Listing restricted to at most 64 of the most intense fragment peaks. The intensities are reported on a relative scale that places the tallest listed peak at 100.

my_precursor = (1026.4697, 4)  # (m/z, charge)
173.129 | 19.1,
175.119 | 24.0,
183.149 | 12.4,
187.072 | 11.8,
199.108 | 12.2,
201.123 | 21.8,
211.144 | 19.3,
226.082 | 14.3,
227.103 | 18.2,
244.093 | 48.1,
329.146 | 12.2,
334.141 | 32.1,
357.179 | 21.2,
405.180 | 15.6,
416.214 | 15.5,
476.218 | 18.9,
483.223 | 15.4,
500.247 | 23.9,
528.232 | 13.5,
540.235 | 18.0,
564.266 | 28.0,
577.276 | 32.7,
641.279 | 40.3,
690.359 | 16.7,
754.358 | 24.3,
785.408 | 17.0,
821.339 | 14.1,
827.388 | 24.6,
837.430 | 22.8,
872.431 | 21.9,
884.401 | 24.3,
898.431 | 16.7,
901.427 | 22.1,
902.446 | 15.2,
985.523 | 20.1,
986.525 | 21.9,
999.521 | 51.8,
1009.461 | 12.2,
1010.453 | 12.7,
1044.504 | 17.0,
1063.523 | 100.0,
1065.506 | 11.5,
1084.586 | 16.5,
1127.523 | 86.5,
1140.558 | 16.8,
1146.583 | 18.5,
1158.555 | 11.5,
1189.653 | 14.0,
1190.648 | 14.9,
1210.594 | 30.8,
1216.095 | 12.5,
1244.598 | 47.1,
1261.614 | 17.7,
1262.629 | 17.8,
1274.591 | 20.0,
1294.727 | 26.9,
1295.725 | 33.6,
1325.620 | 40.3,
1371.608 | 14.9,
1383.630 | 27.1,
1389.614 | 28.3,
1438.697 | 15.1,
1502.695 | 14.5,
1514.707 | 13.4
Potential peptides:
  SLGQNPTEAELQGM(+15.99)VNEIDKDGNGTVDFPEFLTMM(+15.99)SR | 45%
  SLGQNPTEAELQGM(+15.99)VNEIDKDGNGTVDFPEFLTM(+15.99)MSR | 45%
Measured neutral mass: 4101.850 Da
Fragment assignments (best match):
| m/z | ion |
|---|---|
| 173.129 | a2 |
| 175.119 | y1 |
| 201.123 | b2 |
| 357.179 | internal NEI |
| 483.223 | b5-NH3 |
| 500.247 | b5 |
| 528.232 | internal PTEAE |
| 564.266 | y9^2+ |
| 577.276 | y5-CH4SO |
| 641.279 | y5 |
| 690.359 | y6-CH4SO |
| 754.358 | y6 |
| 827.388 | b8 |
| 837.430 | y7-CH4SO |
| 884.401 | y7-NH3 |
| 898.431 | b9 |
| 901.427 | y7 |
| 1009.461 | b10-H2O |
| 1063.523 | y9-CH4SO |
| 1127.523 | y9 |
| 1140.558 | b11 |
| 1210.594 | y10-CH4SO |
| 1274.591 | y10 |
| 1325.620 | y11-CH4SO |
| 1371.608 | y11-H2O |
| 1389.614 | y11 |

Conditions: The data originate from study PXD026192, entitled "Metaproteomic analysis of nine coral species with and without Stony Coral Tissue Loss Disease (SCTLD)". Experimental condition: organism: Pseudodiploria strigosa; material: coral nubbin (tissue with skeleton). Proteolytic enzyme: trypsin. MS/MS acquired on Orbitrap Fusion Lumos.